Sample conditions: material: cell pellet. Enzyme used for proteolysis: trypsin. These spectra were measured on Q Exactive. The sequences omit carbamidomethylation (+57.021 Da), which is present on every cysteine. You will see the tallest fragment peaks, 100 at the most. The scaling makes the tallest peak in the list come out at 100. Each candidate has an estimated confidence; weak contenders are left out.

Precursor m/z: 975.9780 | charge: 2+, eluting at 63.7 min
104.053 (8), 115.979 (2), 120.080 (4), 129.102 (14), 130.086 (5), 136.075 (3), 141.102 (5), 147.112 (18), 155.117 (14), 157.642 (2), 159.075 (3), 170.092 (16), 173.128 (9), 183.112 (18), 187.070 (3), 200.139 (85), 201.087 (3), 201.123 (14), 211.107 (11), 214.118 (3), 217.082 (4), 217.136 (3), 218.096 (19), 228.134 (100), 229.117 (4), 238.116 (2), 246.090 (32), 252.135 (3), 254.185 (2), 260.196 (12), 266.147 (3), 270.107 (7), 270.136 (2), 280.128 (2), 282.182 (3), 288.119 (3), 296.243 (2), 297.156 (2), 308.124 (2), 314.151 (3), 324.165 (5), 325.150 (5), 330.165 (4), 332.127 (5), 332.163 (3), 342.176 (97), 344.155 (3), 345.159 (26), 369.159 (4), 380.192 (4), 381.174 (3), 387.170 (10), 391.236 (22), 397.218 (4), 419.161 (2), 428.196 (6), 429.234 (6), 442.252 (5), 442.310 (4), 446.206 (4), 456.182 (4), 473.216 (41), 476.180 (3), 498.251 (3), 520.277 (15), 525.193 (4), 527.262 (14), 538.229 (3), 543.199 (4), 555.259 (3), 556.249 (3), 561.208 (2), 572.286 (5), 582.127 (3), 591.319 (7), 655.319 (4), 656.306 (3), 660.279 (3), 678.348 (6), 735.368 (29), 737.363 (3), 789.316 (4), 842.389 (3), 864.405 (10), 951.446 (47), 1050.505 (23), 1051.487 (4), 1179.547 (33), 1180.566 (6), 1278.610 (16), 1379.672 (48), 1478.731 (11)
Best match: NINMVTVEVSEGSAEMLK - firm
Elemental formula: C81H139N21O30S2 | Monoisotopic mass: 1949.9438 Da | Precursor error: -1.2 ppm | Explained intensity: 83% | From protein: Methyl-accepting chemotaxis protein (HMPREF9195_00325, A0AA87NN47) | Protein positions: 654-671 | Measured neutral mass: 1949.941 Da | Order not fixed by the main ion series: N1-I2
Labelled peaks:
- y1, 147.11
- y2, 260.20
- y3, 391.24
- y4, 520.28
- y5, 591.32
- y6, 678.35
- y7, 735.37
- y8, 864.41
- y9, 951.45
- y10, 1050.51
- y11, 1179.55
- y12, 1278.61
- y13, 1379.67
- y14, 1478.73
- b2, 228.13
- b3, 342.18
- b4, 473.22
- b5, 572.29
- y1-H2O, 129.10
- y1-NH3, 130.09
- b2-NH3, 211.11
- b3-H2O, 324.17
- b3-NH3, 325.15
- b4-NH3, 456.18
- b5-NH3, 555.26
- b6-H2O, 655.32
- b6-NH3, 656.31
- a2, 200.14
- int(SA), 159.08
- int(VT-CO), 173.13
- int(VT-H2O), 183.11
- int(EG), 187.07
- int(AE), 201.09
- int(VT), 201.12
- int(SE), 217.08
- int(NM-CO), 218.10
- int(VE), 229.12
- int(NM), 246.09
- int(SAE-H2O), 270.11
- int(SAE), 288.12
- int(MVT-H2O), 314.15
- int(TVE), 330.17
- int(AEM), 332.13
- int(MVT), 332.16
- int(NMV), 345.16
- int(SAEM), 419.16
- int(VTVE), 429.23
- int(NMVT), 446.21
- M immonium, 104.05